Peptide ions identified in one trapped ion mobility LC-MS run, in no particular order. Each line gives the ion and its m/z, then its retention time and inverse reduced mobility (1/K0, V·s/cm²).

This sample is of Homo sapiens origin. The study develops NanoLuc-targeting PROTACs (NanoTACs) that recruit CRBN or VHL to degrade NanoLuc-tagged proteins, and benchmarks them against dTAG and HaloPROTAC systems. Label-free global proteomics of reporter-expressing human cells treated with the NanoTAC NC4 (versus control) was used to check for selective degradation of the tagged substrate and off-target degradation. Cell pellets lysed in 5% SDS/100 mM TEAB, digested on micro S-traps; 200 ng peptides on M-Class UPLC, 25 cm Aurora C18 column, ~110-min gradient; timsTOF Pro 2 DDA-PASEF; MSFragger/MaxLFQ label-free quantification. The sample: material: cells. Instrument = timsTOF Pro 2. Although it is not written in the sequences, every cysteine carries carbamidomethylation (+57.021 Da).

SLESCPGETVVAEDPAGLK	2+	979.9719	74.6	1.106
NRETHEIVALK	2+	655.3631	35.3	0.916
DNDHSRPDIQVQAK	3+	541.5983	35.9	0.783
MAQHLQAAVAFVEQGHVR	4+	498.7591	72.9	0.849
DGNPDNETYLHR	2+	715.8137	40.0	0.945
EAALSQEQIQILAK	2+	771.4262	76.1	1.077
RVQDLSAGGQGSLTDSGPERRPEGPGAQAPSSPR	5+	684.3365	51.7	0.947
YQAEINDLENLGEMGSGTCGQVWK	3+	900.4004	97.1	1.083
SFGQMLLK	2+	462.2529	68.6	0.803
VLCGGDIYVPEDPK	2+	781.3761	70.9	1.027
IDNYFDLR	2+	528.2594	74.8	0.862
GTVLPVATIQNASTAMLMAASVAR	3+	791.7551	111.7	1.039
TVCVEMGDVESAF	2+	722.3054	95.9	0.954
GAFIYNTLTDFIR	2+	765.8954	106.6	1.013
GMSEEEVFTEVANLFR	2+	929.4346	114.4	1.091
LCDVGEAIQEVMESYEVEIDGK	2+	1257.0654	115.4	1.262
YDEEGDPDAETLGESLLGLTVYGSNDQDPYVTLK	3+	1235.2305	112.9	1.109
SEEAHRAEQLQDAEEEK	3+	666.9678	37.8	0.860
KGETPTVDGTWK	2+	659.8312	43.1	0.904
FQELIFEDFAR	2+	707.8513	98.8	0.978
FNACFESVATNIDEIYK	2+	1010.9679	98.3	1.163
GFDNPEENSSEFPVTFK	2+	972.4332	87.9	1.097
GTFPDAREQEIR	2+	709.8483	47.1	0.996
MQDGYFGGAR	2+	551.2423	47.1	0.839
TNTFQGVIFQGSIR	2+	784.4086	86.1	1.013